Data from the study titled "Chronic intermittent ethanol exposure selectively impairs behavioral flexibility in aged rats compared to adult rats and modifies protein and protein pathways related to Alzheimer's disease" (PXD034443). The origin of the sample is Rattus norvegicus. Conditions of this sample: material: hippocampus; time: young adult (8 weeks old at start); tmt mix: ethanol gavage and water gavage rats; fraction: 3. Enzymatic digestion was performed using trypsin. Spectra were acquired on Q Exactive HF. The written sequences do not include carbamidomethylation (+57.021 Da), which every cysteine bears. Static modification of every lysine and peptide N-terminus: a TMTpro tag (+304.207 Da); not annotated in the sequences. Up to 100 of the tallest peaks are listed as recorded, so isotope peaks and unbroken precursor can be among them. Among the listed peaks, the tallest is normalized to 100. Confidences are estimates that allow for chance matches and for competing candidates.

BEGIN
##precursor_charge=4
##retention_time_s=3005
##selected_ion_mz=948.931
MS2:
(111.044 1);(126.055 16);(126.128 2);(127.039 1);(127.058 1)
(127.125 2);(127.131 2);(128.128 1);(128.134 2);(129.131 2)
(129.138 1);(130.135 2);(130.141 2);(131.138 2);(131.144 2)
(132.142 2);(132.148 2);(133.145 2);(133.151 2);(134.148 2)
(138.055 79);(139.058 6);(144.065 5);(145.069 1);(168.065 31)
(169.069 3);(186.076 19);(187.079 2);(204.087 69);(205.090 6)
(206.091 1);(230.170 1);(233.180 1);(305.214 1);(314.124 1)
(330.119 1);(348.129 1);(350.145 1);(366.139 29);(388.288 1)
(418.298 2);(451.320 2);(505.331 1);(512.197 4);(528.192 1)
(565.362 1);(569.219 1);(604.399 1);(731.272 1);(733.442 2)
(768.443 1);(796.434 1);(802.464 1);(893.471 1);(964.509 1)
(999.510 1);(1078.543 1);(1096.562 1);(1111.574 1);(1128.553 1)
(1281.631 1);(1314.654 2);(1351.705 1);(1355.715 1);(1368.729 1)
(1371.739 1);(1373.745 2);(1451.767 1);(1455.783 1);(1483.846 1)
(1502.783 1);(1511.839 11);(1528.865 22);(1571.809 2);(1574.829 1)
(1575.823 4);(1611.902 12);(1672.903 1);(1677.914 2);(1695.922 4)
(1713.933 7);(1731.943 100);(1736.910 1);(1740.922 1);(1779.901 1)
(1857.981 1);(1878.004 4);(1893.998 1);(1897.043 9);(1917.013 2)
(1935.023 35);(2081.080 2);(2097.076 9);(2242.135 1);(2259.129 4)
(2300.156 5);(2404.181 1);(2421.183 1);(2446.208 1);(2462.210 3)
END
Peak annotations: tag reporter = 126.128, tag reporter = 127.125, tag reporter = 127.131, tag reporter = 128.128, tag reporter = 128.134, tag reporter = 129.131, tag reporter = 129.138, tag reporter = 130.135, tag reporter = 130.141, tag reporter = 131.138, tag reporter = 131.144, tag reporter = 132.142, tag reporter = 132.148, tag reporter = 133.145, tag reporter = 133.151, tag reporter = 134.148, HexNAc fragment = 138.055, HexNAc fragment M+1 = 139.058, HexNAc fragment = 144.065, HexNAc fragment M+1 = 145.069, HexNAc-2H2O = 168.065, HexNAc-2H2O M+1 = 169.069, HexNAc-H2O = 186.076, HexNAc-H2O M+1 = 187.079, HexNAc = 204.087, HexNAc M+1 = 205.090, HexNAc M+2 = 206.091, cleaved tag = 305.214, HexHexNAc = 366.139, b1 = 418.298, y1 = 451.320, HexHexNAcFuc = 512.197, b3 = 604.399, b4 = 733.442, b6 = 964.509, b7 = 1078.543, Y0 = 1528.865, Y1 = 1731.943, Y1+Fuc = 1878.004, Y2 = 1935.023, Y2+Fuc = 2081.080, Y3 = 2097.076, Y4 = 2259.129
Putative peptide: LSVECANK plus an N-glycan near 2264 Da; its composition is open
Confidence: 90%
Alternative assignments: -
Precursor neutral mass: 3791.695 Da